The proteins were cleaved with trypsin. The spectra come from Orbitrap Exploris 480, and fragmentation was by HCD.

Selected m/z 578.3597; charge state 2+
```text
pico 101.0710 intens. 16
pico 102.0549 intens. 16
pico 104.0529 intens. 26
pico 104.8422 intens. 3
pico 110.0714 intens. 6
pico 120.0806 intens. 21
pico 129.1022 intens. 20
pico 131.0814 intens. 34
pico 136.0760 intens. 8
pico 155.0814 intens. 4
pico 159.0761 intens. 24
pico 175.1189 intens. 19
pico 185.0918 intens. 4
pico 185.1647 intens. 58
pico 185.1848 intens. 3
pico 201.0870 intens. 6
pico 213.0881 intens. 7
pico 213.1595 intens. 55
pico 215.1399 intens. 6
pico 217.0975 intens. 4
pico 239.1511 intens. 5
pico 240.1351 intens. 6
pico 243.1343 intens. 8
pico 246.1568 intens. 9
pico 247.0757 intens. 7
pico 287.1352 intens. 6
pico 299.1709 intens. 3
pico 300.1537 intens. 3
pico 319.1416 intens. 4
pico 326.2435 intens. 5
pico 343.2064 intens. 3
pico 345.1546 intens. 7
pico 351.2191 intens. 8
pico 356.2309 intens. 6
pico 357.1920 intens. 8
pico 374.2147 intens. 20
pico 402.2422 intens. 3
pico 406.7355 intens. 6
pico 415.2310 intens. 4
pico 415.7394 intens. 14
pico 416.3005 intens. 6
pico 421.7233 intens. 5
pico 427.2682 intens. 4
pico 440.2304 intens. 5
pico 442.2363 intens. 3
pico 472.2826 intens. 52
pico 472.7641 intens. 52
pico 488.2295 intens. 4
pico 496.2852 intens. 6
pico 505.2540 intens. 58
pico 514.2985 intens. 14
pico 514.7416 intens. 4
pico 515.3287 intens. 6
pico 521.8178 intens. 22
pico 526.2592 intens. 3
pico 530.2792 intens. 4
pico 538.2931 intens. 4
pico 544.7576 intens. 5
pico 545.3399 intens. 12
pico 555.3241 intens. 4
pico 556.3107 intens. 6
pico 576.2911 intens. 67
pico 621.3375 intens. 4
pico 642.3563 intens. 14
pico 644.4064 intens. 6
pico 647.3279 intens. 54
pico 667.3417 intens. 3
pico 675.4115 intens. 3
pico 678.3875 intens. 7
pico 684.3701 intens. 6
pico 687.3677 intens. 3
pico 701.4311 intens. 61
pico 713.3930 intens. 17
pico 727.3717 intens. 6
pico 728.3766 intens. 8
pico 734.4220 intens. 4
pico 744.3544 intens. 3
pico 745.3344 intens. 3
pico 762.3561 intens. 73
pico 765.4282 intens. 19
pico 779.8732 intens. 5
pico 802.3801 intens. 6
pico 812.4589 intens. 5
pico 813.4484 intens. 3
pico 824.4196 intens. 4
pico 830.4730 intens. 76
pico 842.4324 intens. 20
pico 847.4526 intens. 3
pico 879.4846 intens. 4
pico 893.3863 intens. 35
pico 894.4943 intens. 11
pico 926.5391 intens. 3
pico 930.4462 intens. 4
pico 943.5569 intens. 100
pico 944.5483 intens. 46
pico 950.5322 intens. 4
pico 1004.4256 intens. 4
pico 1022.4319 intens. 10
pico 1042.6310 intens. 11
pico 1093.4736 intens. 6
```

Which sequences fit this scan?
1. IVIEGVEKLR, 99%

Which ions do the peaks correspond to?
102.05 (imm. E), 175.12 (y1+), 185.16 (a2+), 213.16 (b2+), 300.15 (internal-IEG), 326.24 (b3+), 351.22 (y6++), 406.74 (y7-H2O++), 415.74 (y7++), 416.30 (y3+), 472.28 (y8++), 521.82 (y9++), 545.34 (y4+), 644.41 (y5+), 701.43 (y6+), 812.46 (y7-H2O+), 813.45 (y7-NH3+), 830.47 (y7+), 926.54 (y8-NH3+), 943.56 (y8+), 1042.63 (y9+)
Likely co-fragmented peptide: SAQKVQAEMDAAMQAR (3+), giving 159.08 (b2+), 246.16 (y2+), 287.14 (b3+), 374.21 (y3+), 415.23 (b4+), 505.25 (y4+), 514.30 (b5+), 576.29 (y5+), 642.36 (b6+), 647.33 (y6+), 713.39 (b7+), 762.36 (y7+), 842.43 (b8+), 1093.47 (y10+)